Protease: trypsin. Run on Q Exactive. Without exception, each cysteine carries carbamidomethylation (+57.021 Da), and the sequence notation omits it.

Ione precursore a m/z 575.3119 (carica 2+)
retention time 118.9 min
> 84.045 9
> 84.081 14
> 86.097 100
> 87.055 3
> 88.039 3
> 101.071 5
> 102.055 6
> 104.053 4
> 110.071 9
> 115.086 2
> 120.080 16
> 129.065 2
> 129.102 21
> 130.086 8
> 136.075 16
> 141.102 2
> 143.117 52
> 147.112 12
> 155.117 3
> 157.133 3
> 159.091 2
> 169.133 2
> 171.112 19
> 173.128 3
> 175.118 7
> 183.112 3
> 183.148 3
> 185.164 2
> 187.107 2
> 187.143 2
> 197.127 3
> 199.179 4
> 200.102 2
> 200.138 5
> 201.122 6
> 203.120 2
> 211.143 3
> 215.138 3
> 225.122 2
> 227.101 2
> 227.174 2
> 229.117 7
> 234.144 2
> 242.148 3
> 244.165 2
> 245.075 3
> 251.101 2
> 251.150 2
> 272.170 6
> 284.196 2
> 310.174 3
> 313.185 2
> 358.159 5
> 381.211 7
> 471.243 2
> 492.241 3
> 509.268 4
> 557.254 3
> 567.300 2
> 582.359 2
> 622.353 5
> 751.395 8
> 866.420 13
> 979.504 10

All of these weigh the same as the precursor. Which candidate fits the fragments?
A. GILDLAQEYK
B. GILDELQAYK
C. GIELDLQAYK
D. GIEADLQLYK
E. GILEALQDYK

Option B.

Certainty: 0.99
Fragment assignments: 86.097 -> immonium L/I, 143.117 -> a2, 129.102 -> y1-H2O, 171.112 -> b2, 136.075 -> immonium Y, 84.081 -> immonium K-NH3, 866.420 -> y7, 147.112 -> y1, 979.504 -> y8, 84.045 -> immonium E-H2O, 751.395 -> y6, 130.086 -> y1-NH3, 229.117 -> int. LD, 381.211 -> y3, 201.122 -> int. LD-CO, 102.055 -> immonium E, 101.071 -> immonium Q, 358.159 -> int. LDE, 622.353 -> y5, 199.179 -> int. IL-CO, 509.268 -> y4, 310.174 -> y2, 245.075 -> int. DE, 242.148 -> int. LQ, 88.039 -> immonium D, 492.241 -> y4-NH3, 227.174 -> int. IL, 313.185 -> int. LQA, 471.243 -> int. ILDE, 200.102 -> int. QA, 284.196 -> b3